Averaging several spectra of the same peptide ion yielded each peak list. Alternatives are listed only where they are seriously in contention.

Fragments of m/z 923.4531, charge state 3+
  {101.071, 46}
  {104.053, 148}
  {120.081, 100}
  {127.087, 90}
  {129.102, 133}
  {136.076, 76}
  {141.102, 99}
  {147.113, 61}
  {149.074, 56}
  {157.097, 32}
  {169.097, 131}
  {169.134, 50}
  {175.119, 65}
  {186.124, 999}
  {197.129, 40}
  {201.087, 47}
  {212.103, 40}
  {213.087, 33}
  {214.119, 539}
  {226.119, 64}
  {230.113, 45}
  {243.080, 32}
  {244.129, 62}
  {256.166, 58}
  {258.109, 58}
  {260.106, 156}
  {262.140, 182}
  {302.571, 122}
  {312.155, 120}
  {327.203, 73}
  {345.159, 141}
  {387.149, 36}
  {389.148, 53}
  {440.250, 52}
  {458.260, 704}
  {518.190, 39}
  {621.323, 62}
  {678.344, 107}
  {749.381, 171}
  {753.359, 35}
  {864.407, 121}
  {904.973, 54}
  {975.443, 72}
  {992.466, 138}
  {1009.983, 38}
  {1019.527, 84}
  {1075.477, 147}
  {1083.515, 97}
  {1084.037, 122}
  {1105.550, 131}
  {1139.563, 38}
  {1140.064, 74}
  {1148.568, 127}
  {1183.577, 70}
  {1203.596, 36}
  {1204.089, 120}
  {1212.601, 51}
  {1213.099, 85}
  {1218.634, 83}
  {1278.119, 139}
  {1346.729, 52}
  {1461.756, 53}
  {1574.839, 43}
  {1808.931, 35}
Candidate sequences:
#1 NVMQEETQSFLDKLIQDAGYPVDK (confidence 0.99)
Theoretical neutral mass: 2767.3375 Da | Explained intensity: 80% | Residues the ladder does not order: N1-V2, T7-Q8, S9-F10, P21-V22
Fragment matches: 101.071 (Imm-Q) | 104.053 (Imm-M) | 120.081 (Imm-F) | 129.102 (y1-18) | 136.076 (Imm-Y) | 147.113 (y1) | 169.134 (internal-PV-28) | 186.124 (a2) | 197.129 (internal-PV) | 212.103 (internal-TQ-18) | 214.119 (b2) | 230.113 (internal-TQ) | 244.129 (y2-18) | 258.109 (internal-QE) | 260.106 (internal-MQ) | 262.140 (y2) | 312.155 (internal-PVD) | 345.159 (b3) | 387.149 (internal-QEE) | 389.148 (internal-MQE) | 440.250 (y4-18) | 458.260 (y4) | 518.190 (internal-MQEE) | 621.323 (y5) | 678.344 (y6) | 749.381 (y7) | 864.407 (y8) | 904.973 (y16(2+)) | 975.443 (y9-17) | 992.466 (y9) | 1019.527 (y18(2+)) | 1105.550 (y10) | 1139.563 (y20-18(2+)) | 1140.064 (y20-17(2+)) | 1148.568 (y20(2+)) | 1203.596 (y21-18(2+)) | 1204.089 (y21-17(2+)) | 1212.601 (y21(2+)) | 1213.099 (y21(2+) isotope) | 1218.634 (y11) | 1278.119 (y22(2+)) | 1346.729 (y12) | 1461.756 (y13) | 1574.839 (y14) | 1808.931 (y16)

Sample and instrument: Species of origin: Escherichia coli. Fragmentation used: HCD.